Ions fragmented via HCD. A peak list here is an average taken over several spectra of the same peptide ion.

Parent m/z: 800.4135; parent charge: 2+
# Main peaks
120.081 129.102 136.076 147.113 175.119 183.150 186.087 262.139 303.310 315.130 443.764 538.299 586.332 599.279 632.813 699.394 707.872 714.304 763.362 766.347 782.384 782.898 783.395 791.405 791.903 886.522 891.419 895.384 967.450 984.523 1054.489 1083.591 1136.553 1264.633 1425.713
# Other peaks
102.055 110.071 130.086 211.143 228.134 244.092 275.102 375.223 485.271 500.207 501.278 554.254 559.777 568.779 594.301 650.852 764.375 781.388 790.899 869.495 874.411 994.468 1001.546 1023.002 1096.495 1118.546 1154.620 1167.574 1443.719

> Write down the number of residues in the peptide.
15 residues long.

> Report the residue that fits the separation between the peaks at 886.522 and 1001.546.
Gap: 115.024 | Match: aspartate (D) | Residue mass: 115.027

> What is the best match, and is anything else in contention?
1) GQNEAVDAVSNAIRR	very strong

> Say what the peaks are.
y_8++ = 443.764 | prec-NH3++ = 791.903 | y_1 = 175.119 | y_8 = 886.522 | prec-H2O++ = 791.405 | y_11++ = 586.332 | y_9-NH3 = 984.523 | b_7 = 714.304 | b_2 = 186.087 | y_6-NH3 = 699.394 | y_13++ = 707.872 | internal-NEA = 315.130 | b_14 = 1425.713 | y_10-NH3 = 1083.591 | b_6 = 599.279 | y_9 = 1001.546 | internal-NE = 244.092 | y_11-NH3 = 1154.620 | y_9++ = 501.278 | y_8-NH3 = 869.495 | b_5 = 500.207 | immonium E = 102.055 | y_12++ = 650.852

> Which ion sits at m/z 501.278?
m/z 501.278 is y_9++: the last 9 residues (DAVSNAIRR), charge 2+.

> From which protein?
Chaperone protein ClpB (clpB, P63284), residues 572 to 586.

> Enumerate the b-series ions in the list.
b2, b5, b6, b7 and b14.